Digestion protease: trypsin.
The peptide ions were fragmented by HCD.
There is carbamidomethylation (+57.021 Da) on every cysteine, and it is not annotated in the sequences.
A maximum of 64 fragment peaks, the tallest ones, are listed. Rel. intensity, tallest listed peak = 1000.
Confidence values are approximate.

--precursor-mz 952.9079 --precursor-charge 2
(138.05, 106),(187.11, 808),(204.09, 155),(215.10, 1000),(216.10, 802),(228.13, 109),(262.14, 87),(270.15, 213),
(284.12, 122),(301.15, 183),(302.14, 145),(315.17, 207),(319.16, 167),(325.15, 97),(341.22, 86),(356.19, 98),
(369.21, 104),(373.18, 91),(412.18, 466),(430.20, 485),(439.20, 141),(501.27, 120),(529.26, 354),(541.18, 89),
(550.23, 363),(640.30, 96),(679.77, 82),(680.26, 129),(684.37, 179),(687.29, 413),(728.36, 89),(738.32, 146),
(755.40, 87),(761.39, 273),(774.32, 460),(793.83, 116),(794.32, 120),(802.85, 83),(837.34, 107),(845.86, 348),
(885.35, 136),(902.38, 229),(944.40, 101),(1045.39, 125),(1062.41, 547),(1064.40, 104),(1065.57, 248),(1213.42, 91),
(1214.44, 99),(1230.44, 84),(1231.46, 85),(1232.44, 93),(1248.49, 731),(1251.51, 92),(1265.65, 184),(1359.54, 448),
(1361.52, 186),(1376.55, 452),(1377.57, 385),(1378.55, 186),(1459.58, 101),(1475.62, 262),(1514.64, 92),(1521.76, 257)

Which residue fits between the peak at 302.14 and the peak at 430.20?
The observed gap, 128.06, agrees with the residue mass of glutamine (Q), 128.06.

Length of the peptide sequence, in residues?
15 residues in total.

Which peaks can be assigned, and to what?
y2 (262.14) | y4 (550.23) | y5 (687.29) | y6 (774.32) | y7 (902.38) | y8 (1062.41) | y9 (1248.49) | y10 (1376.55) | y11 (1475.62) | y11^2 (738.32) | y13^2 (845.86) | b2 (215.10) | b3 (302.14) | b4 (430.20) | b5 (529.26) | y3-NH3 (373.18) | y7-NH3 (885.35) | y8-NH3 (1045.39) | y9-NH3 (1231.46) | y10-NH3 (1359.54) | y10-H2O^2 (679.77) | y10-NH3^2 (680.26) | y12-NH3^2 (793.83) | y13-NH3^2 (837.34) | b3-H2O (284.12) | b4-H2O (412.18) | b6-NH3 (640.30) | a2 (187.11) | a5 (501.27) | precursor-NH3^2 (944.40) | int SQ (216.10) | int QV (228.13) | int VSQ (315.17) | int QVQ (356.19) | int HCQD (541.18)

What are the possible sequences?
DVSQVQWCQSHCQDK, probability 99%